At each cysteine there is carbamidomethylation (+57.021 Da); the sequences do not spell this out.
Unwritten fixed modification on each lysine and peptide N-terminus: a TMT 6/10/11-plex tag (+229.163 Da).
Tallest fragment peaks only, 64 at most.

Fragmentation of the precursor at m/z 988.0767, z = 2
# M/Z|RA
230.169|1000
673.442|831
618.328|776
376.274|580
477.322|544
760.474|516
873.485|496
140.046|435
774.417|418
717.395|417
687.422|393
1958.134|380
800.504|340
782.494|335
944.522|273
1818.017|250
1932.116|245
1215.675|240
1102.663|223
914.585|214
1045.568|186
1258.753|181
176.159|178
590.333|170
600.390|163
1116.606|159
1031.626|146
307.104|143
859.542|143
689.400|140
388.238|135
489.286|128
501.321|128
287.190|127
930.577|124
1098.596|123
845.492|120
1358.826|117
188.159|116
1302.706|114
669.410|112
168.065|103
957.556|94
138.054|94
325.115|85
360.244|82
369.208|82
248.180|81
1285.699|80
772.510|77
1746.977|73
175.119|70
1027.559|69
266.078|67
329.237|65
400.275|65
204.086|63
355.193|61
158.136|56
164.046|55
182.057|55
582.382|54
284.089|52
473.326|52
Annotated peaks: 230.17 -> intact tag; 673.44 -> y4; 618.33 -> b4; 376.27 -> y1; 477.32 -> y2; 760.47 -> y5; 873.49 -> b7; 774.42 -> b6; 717.40 -> b5; 944.52 -> b8; 1215.68 -> b11; 1102.66 -> y9; 1045.57 -> b9; 1258.75 -> y11; 590.33 -> a4; 1116.61 -> b10; 1031.63 -> y8; 859.54 -> y6; 689.40 -> a5; 388.24 -> b2; 489.29 -> b3; 287.19 -> b1; 930.58 -> y7; 1098.60 -> b10-H2O; 845.49 -> a7; 1302.71 -> b12; 360.24 -> a2; 1027.56 -> b9-H2O
Sequences that fit: {"GTTQ(+0.98)VGVATAVSPVTK": "99%"}
Monoisotopic mass: 1974.1403 Da
Error: -0.7 ppm
Cleavages seen: 14 of 15
From protein: SCP domain-containing protein (NEMVEDRAFT_v1g79411, A7RF72)
Neutral mass: 1974.139 Da
Order taken from the database: P13-V14

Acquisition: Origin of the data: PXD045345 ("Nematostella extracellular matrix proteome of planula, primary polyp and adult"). Sample origin: Nematostella vectensis. The proteins underwent trypsin digestion. Mass spectrometer used: Q Exactive.